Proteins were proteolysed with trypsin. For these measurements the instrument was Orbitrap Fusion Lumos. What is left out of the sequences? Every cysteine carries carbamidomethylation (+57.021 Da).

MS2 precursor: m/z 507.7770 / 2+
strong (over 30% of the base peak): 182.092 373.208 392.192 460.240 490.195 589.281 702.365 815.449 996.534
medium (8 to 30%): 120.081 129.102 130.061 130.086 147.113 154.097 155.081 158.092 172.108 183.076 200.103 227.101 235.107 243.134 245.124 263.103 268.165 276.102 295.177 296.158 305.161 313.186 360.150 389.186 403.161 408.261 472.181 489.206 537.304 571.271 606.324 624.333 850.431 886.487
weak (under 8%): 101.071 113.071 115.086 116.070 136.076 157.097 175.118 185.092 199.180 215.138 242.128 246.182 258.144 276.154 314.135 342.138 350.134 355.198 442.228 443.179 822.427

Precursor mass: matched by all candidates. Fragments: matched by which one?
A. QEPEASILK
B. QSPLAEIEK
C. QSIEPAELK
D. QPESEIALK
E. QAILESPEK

E, sequence QAILESPEK. Matched fragment ions of the b and y series: 2 for A, 3 for B, 2 for C, 2 for D and 10 for E.

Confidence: confident
Marked peaks: 702.365 = y6; 460.240 = y4; 373.208 = y3; 589.281 = y5; 815.449 = y7; 182.092 = b2-H2O; 147.113 = y1; 172.108 = a2; 571.271 = y5-H2O; 624.333 = b6-H2O; 200.103 = b2; 295.177 = b3-H2O; 537.304 = b5-H2O; 129.102 = y1-H2O; 296.158 = b3-NH3; 313.186 = b3; 886.487 = y8; 227.101 = internal PE; 130.086 = y1-NH3; 850.431 = b8-H2O; 183.076 = b2-NH3; 408.261 = b4-H2O; 243.134 = internal LE; 442.228 = y4-H2O; 276.154 = y2; 355.198 = y3-H2O; 258.144 = y2-H2O; 314.135 = internal ESP; 185.092 = internal SP; 215.138 = internal LE-CO; 101.071 = a1; 443.179 = internal ESPE; 157.097 = internal SP-CO